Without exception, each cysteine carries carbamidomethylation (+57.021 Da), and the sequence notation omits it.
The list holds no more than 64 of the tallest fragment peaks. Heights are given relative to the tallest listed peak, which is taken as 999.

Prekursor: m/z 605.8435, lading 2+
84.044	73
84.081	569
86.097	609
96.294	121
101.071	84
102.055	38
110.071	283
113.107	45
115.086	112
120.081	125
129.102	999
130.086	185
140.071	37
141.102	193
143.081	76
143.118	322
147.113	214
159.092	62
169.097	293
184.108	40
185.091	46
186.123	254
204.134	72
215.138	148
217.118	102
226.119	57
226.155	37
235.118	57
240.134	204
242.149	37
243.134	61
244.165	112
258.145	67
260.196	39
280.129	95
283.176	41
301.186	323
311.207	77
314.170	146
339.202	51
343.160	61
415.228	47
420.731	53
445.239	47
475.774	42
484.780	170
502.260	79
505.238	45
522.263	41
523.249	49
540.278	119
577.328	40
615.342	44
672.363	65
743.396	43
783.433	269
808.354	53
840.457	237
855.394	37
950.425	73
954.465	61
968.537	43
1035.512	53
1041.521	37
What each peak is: none
Proposed sequence: no reliable match
Precursor neutral mass: 1209.672 Da

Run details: The specimen is from Escherichia coli. The peptides result from digestion with trypsin. The fragmentation method was HCD, and the measurements were made on Q Exactive.